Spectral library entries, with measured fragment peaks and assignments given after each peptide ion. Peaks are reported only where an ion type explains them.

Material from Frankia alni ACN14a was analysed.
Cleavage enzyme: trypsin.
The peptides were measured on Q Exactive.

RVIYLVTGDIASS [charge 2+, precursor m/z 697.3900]
106.050	5	y(1)
131.082	4	internal TG-CO
136.076	5	Imm-Y
157.133	2	internal IA-CO
159.077	15	internal TG
173.128	5	internal VT-CO
175.072	12	y(2)-H2O
185.128	4	internal IA
185.165	3	internal VI-CO
193.082	25	y(2)
201.123	6	internal VT
213.160	2	internal VI
229.118	3	internal DI
246.108	8	y(3)-H2O
258.145	2	internal VTG
264.119	3	y(3)
274.103	27	internal TGD
286.140	4	internal GDI
359.193	5	y(4)-H2O
369.261	5	b(3)
372.741	4	b(6)^2
373.173	6	internal VTGD
414.262	3	b(7)-H2O^2
423.266	8	b(7)^2
442.771	4	b(8)-H2O^2
500.286	5	b(9)-H2O^2
509.289	2	b(9)^2
532.327	5	b(4)
617.415	3	a(5)
645.409	22	b(5)
716.483	7	a(6)
744.478	39	b(6)
827.509	2	b(7)-H2O
845.525	6	b(7)
902.550	3	b(8)
1000.539	3	b(9)-NH3
1017.574	100	b(9)
1130.661	12	b(10)
1173.704	9	a(11)
1201.693	13	b(11)
How sure: 99%

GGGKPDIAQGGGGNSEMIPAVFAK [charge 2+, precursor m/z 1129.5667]
169.097	15	internal PA
186.124	20	internal GK
213.087	4	internal PD
218.150	9	y(2)
243.145	3	internal GGK
268.166	15	internal PAV
282.155	4	b(4)-H2O
300.167	11	b(4)
326.170	9	internal PDI
365.217	34	y(3)
397.213	5	b(5)
415.234	9	internal PAVF
464.285	10	y(4)
486.271	10	internal PAVFA
512.249	11	b(6)
597.339	4	a(7)
625.330	21	b(7)
632.377	100	y(6)
691.816	3	b(16)^2
696.365	14	b(8)
745.462	13	y(7)
757.341	4	b(17)^2
824.431	11	b(9)
876.484	3	y(8)
1120.556	5	prec-H2O^2
1377.677	5	y(14)
1434.702	24	y(15)
1513.684	12	b(17)
1545.752	5	y(16)-NH3
1562.762	10	y(16)
1609.736	9	b(18)-NH3
1626.759	50	b(18)
1633.793	19	y(17)
1746.875	4	y(18)
1893.899	5	b(21)
1958.976	17	y(20)
How sure: 99%

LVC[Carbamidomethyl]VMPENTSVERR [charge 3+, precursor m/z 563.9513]
133.043	13	Imm-C(cam)
158.092	1	y(1)-NH3
169.097	4	internal SV-H2O
175.119	23	y(1)
185.165	58	a(2)
187.107	1	internal SV
199.108	9	internal PE-CO
213.160	14	b(2)
227.102	3	internal PE
232.112	27	internal VC[Carbamidomethyl]-CO
260.107	25	internal VC[Carbamidomethyl]
331.220	11	y(2)
341.145	1	internal PEN
359.172	1	internal VC[Carbamidomethyl]V
373.191	9	b(3)
391.147	5	internal C[Carbamidomethyl]VM
431.231	7	y(7)^2
535.765	7	y(9)-NH3^2
544.278	45	y(9)^2
600.792	1	y(10)-H2O^2
601.288	5	y(10)-NH3^2
609.799	44	y(10)^2
646.367	1	y(5)
659.333	36	y(11)^2
730.348	4	y(12)-H2O^2
730.835	10	y(12)-NH3^2
739.348	100	y(12)^2
788.882	9	y(13)^2
789.387	14	y(13)^2 isotope
844.433	1	y(7)-NH3
973.473	3	y(8)-NH3
1070.518	9	y(9)-NH3
1087.546	7	y(9)
1201.572	3	y(10)-NH3
How sure: 99%

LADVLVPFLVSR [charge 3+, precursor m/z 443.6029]
120.081	21	Imm-F
157.134	18	a(2)
158.093	4	y(1)-NH3
159.077	1	internal AD-CO
175.119	26	y(1)
185.129	14	b(2)
185.165	19	internal VL-CO
187.071	1	internal AD
187.108	16	internal VS
213.160	28	internal VL
215.103	19	internal DV
233.165	1	internal FL-CO
237.656	1	y(4)^2
245.128	44	y(2)-NH3
261.160	5	internal FL
262.151	17	y(2)
286.140	28	internal ADV
300.156	41	b(3)
300.191	1	internal LVS
312.229	6	internal VLV
328.187	24	internal DVL
343.209	2	y(3)-H2O
344.193	5	y(3)-NH3
358.213	15	internal PFL
359.716	48	y(6)^2
361.220	45	y(3)
371.230	26	a(4)
381.213	3	b(4)-H2O
399.224	54	b(4)
427.256	4	internal DVLV
456.291	2	y(4)-H2O
457.283	6	internal LVPF
474.304	98	y(4)
484.315	13	a(5)
494.294	3	b(5)-H2O
512.307	23	b(5)
593.367	1	b(6)-H2O
603.361	1	y(5)-H2O
611.377	8	b(6)
621.373	71	y(5)
700.414	3	y(6)-H2O
701.402	4	y(6)-NH3
718.425	100	y(6)
817.493	5	y(7)
930.572	4	y(8)
How sure: 99%

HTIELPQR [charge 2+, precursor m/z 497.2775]
70.066	7	Imm-P
74.061	6	Imm-T
84.045	4	Imm-E-H2O
86.097	5	Imm-L/I
110.072	100	Imm-H
112.087	2	Imm-R-NH3
158.093	2	y(1)-NH3
175.120	16	y(1)
211.120	6	a(2)
221.104	2	b(2)-H2O
226.118	3	internal PQ
239.114	29	b(2)
383.204	9	y(3)-NH3
400.230	7	y(3)
463.230	2	b(4)-H2O
481.239	2	b(4)
488.272	51	prec-H2O^2
513.315	13	y(4)
576.311	2	b(5)-H2O
594.325	2	b(5)
642.357	13	y(5)
755.442	30	y(6)
838.480	1	y(7)-H2O
856.489	24	y(7)
How sure: 99%